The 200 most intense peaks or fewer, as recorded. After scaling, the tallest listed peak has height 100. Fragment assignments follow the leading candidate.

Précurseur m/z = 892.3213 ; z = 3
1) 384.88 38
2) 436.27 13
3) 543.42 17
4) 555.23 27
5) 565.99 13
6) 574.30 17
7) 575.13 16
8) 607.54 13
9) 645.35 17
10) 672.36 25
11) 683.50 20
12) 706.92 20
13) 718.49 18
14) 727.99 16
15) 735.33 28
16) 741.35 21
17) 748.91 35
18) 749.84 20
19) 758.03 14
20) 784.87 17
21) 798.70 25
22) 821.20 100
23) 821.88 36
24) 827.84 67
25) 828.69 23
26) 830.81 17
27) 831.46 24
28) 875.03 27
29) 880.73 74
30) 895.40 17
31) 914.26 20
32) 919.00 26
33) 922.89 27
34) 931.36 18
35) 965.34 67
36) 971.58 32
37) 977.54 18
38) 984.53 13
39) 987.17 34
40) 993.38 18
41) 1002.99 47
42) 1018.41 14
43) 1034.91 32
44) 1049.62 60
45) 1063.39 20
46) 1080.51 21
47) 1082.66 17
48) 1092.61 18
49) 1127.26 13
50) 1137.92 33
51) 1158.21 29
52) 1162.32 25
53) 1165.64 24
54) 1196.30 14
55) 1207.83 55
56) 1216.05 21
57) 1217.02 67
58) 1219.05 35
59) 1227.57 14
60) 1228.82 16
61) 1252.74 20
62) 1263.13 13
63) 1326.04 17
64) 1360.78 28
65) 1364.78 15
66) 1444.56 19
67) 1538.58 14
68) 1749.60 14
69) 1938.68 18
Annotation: 436.27 is y4; 574.30 is b6; 735.33 is y8; 798.70 is b14(2+); 821.20 is y22(3+); 831.46 is b8; 922.89 is y17(2+); 965.34 is y10; 987.17 is y18(2+); 1034.91 is b19(2+); 1063.39 is y11-NH3; 1080.51 is y11; 1127.26 is b10; 1158.21 is y21(2+); 1165.64 is b23-H3PO4(2+); 1216.05 is b24-H3PO4(2+); 1538.58 is b13
Candidate sequences:
1) AAAM[+15.9949]NVKES[+79.9663]ES[+79.9663]EDGDDDGANGGMTK (prob. 0.99)
Matched intensity: 28%
Precursor neutral mass: 2673.942 Da
Residues whose order the peaks leave open: N5-V6, S9-E10, S11-D13, G18-A19, N20-G21, G22-K25

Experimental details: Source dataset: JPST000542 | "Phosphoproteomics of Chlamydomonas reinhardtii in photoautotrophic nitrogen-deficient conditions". Recorded for this sample: organism: Chlamydomonas reinhardtii; material: cells; genotype: wild type; medium: photoautotrophic, nitrogen-deficient, air with 5% CO2. Protease for the digest: trypsin. These spectra were measured on LTQ Orbitrap. Fragment tolerance: 0.5 m/z.